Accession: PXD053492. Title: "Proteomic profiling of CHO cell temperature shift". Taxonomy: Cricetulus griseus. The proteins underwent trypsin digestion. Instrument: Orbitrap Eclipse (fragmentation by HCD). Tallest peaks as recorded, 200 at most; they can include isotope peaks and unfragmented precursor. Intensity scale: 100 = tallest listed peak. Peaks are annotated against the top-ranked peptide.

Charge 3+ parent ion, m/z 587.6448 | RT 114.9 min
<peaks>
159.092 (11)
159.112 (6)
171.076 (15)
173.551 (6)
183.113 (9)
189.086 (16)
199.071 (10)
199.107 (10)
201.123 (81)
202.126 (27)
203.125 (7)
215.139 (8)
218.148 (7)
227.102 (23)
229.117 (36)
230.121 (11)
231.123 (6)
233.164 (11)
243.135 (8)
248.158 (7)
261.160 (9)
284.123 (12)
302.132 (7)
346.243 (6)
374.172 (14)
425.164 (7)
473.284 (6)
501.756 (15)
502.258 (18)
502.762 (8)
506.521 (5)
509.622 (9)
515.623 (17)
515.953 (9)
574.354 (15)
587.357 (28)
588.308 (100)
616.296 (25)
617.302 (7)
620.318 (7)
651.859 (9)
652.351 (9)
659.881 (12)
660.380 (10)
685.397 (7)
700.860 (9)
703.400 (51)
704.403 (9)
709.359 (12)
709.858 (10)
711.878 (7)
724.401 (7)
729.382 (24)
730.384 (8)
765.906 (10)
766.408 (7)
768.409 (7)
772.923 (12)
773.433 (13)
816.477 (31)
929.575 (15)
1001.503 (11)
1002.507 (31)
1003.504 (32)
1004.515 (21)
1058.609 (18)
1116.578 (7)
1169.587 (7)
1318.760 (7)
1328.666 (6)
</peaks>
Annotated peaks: a2 189.086, b2-H2O 199.071, y2-NH3 201.123, y2-NH3 iso1 202.126, y2 218.148, y3 346.243, internal PEF 374.172, b4-H2O 425.164, y13+++ 515.623, y13+++ iso1 515.953, y5 574.354, internal PEFLE 616.296, internal PEFLE iso1 617.302, y11++ 659.881, y11++ iso1 660.380, y6 703.400, y6 iso1 704.403, y12++ 724.401, internal PEFLEL 729.382, internal PEFLEL iso1 730.384, y13++ 772.923, y7 816.477, y9 1058.609, y11 1318.760
Call: ESPEFLELIEDLKAK
Est. probability: 99%
Also possible: -
Formula: C80H129N17O27; Mass error: -6.7 ppm; Share of listed intensity explained: 41%; Neutral mass: 1759.913 Da; Stretches of unproven order: E1-S2, F5-L6, E7-L8, D11-L12, A14-K15